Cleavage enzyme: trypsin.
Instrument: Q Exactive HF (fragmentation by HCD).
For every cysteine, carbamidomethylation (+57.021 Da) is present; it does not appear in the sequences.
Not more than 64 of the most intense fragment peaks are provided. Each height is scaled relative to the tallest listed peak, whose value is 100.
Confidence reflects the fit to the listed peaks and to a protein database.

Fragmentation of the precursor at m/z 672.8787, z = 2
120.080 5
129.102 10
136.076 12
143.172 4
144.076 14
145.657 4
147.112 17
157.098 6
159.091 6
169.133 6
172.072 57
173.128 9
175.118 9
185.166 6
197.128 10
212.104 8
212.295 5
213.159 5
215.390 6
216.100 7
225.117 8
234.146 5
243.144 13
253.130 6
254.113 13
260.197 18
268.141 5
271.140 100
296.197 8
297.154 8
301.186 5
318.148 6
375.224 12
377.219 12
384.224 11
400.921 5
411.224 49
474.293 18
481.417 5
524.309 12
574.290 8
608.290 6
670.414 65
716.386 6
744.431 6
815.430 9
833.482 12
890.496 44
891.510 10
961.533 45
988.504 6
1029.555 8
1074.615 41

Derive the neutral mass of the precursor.
1343.743 Da, calculated as (m/z − 1.00728) × 2.

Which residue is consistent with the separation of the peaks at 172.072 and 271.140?
Spacing 99.068 -> valine (V), residue mass 99.068.

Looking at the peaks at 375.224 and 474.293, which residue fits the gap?
That is a gap of 99.069, so it matches valine (V) (residue mass 99.068).

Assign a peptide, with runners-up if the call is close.
NGVLAGYPVVDIK 99%

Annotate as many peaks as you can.
147.112 (y1) | 260.197 (y2) | 375.224 (y3) | 474.293 (y4) | 670.414 (y6) | 833.482 (y7) | 890.496 (y8) | 961.533 (y9) | 1074.615 (y10) | 172.072 (b2) | 271.140 (b3) | 384.224 (b4) | 129.102 (y1-H2O) | 253.130 (b3-H2O) | 254.113 (b3-NH3) | 144.076 (a2) | 243.144 (a3) | 157.098 (GV internal) | 169.133 (PV-CO internal) | 185.166 (VL-CO internal) | 197.128 (PV internal) | 213.159 (VL internal) | 296.197 (PVV internal) | 318.148 (GYP internal) | 411.224 (PVVD internal) | 524.309 (PVVDI internal) | 136.076 (Y immonium)

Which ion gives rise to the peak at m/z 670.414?
The peak at m/z 670.414 is the ion y6, which here means the last 6 residues (PVVDIK), charge 1+.